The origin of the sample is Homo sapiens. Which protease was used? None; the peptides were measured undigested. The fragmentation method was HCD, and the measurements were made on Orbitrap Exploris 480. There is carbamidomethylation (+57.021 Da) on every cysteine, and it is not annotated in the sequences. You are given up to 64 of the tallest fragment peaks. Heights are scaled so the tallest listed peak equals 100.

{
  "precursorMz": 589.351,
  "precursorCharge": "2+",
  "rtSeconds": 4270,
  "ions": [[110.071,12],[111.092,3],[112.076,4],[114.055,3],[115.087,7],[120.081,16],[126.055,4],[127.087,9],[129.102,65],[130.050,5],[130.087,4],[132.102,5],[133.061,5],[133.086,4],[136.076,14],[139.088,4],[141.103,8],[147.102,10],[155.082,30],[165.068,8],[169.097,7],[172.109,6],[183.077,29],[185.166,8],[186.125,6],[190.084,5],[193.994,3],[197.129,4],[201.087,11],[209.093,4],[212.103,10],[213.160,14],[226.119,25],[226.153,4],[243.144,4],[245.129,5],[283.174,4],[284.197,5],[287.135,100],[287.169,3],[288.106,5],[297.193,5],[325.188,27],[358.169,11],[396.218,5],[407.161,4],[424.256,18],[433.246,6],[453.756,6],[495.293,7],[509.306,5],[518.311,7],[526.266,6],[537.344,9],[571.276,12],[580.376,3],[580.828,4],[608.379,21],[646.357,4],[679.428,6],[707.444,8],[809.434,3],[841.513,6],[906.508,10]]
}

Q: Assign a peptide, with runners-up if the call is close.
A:
- VLAPQVVLAPGGG, probability 0.99

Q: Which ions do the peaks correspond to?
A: 133.06 -> y2 +GG; 190.08 -> y3 +G; 287.14 -> y4 +P; 358.17 -> y5 +A; 213.16 -> b2 +VL; 284.20 -> b3 +A; 509.31 -> b5 +PQ; 608.38 -> b6 +V; 707.44 -> b7 +V; 185.17 -> a2; 212.10 -> internal-PGG; 226.12 -> internal-APG; 325.19 -> internal-PQV; 424.26 -> internal-PQVV; 537.34 -> internal-PQVVL

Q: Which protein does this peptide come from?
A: Lysosomal alpha-mannosidase (MAN2B1, O00754), residues 864 to 876.

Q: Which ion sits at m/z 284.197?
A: m/z: 284.197 | Ion: b3 | Description: the first 3 residues (VLA), charge 1+